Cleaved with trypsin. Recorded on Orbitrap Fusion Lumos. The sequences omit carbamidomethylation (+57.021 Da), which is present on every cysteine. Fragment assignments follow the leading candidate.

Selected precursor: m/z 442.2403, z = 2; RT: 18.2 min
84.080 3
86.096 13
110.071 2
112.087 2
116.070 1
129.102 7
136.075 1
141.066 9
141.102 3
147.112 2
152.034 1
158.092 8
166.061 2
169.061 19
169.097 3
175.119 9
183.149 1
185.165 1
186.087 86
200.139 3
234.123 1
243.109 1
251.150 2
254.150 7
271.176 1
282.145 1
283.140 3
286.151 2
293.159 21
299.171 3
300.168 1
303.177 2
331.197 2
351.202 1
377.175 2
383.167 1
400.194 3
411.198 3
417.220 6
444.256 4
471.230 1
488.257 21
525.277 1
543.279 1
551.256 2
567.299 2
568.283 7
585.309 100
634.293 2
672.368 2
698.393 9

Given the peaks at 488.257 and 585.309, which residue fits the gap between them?
The gap amounts to 97.052; the matching residue is proline (P) at residue mass 97.053.

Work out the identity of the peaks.
* 585.309 = y5
* 186.087 = b2
* 488.257 = y4
* 293.159 = y5^2+
* 169.061 = b2-17
* 86.096 = L/I immonium
* 175.119 = y1
* 698.393 = y6
* 158.092 = a2
* 568.283 = y5-17
* 417.220 = y3
* 141.102 = int. PA-28
* 283.140 = int. PAN
* 169.097 = int. PA
* 299.171 = b3
* 400.194 = y3-17
* 411.198 = int. PANQ
* 286.151 = y2-17
* 303.177 = y2
* 112.087 = R-17 immonium
* 471.230 = y4-17
* 243.109 = int. NQ
* 271.176 = a3
* 282.145 = b3-17

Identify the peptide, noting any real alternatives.
ANLPANQR (0.99)

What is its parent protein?
CARDB domain-containing protein (CTM50_09330, A0A2D3NE19), residues 39 to 46; it is shared, with other genes numbering 1.

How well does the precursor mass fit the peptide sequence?
The calculated m/z equals 442.2409; accordingly, the error equals -1.3 ppm.

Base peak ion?
The ion observed at m/z 585.309 is y5. It represents the last 5 residues (PANQR), charge 1+.